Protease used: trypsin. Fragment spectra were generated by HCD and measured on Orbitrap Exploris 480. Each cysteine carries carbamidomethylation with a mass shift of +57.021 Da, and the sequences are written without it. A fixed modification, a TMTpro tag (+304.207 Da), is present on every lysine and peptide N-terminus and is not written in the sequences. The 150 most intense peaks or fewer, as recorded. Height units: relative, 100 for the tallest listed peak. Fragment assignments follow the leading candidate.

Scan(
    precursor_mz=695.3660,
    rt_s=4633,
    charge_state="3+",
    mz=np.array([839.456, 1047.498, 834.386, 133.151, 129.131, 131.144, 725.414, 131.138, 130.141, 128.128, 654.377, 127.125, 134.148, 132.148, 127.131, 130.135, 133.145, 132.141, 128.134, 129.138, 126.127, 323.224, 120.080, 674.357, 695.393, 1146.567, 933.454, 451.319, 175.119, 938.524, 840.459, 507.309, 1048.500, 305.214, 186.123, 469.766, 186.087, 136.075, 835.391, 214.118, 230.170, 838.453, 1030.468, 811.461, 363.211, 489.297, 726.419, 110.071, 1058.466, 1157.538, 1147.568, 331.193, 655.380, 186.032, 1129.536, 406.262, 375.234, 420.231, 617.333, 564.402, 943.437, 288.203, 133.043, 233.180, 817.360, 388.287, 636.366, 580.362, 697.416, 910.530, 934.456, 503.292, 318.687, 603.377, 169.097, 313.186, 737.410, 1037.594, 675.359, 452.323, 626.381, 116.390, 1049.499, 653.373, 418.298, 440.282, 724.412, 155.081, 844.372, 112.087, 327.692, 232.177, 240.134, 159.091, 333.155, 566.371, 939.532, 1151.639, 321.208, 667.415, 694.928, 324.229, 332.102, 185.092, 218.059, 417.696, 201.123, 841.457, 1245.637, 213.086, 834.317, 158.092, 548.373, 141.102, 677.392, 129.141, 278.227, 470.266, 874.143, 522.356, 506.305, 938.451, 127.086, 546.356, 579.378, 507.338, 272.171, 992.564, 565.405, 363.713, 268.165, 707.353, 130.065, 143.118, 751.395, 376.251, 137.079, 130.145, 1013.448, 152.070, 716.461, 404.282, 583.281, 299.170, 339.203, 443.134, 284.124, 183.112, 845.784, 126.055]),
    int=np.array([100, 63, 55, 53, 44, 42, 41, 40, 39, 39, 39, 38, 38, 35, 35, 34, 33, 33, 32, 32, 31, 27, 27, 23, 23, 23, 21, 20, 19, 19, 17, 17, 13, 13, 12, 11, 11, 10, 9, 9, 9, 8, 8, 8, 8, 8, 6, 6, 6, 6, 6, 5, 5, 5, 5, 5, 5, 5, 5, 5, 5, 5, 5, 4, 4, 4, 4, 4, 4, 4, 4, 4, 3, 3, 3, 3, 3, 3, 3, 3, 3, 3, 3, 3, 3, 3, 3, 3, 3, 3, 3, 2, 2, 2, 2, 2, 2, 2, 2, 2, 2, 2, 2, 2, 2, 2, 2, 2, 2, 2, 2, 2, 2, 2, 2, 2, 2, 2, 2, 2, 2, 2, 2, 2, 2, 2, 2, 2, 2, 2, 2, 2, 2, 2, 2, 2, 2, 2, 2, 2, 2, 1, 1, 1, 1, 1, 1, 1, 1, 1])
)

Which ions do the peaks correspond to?
175.119  y1 +R
288.203  y2 +I
375.234  y3 +S
503.292  y4 +Q
617.333  y5 +N
674.357  y6 +G
834.386  y7 +C
417.696  y7^2
933.454  y8 +V
1047.498  y9 +N
1146.567  y10 +V
1245.637  y11 +V
406.262  b1 +T
507.309  b2 +T
654.377  b3 +F
725.414  b4 +A
839.456  b5 +N
938.524  b6 +V
1037.594  b7 +V
1151.639  b8 +N
158.092  y1-17
817.360  y7-17
1030.468  y9-17
1129.536  y10-17
707.353  y13-17^2
489.297  b2-18
636.366  b3-18
626.381  a3
697.416  a4
811.461  a5
910.530  a6
183.112  int(SI-18)
186.087  int(AN)
186.123  int(NV-28)
201.123  int(SI)
214.118  int(NV)
218.059  int(CG)
313.186  int(NVV)
332.102  int(CGN)
333.155  int(FAN)
112.087  imm. R-17
120.080  imm. F
133.043  imm. C(cam)
305.214  tag ion
126.127  reporter
127.125  reporter
127.131  reporter
128.128  reporter
128.134  reporter
129.131  reporter
129.138  reporter
129.141  reporter
130.135  reporter
130.141  reporter
130.145  reporter
131.138  reporter
131.144  reporter
132.141  reporter
132.148  reporter
133.145  reporter
133.151  reporter
134.148  reporter
655.380  b3 iso1
675.359  y6 iso1
726.419  b4 iso1
835.391  y7 iso1
840.459  b5 iso1
841.457  b5 iso2
934.456  y8 iso1
939.532  b6 iso1
1048.500  y9 iso1
1049.499  y9 iso2
1147.568  y10 iso1

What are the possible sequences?
TTFANVVNVCGNQSIR [99%]

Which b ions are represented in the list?
b1, b2, b3, b4, b5, b6, b7 and b8.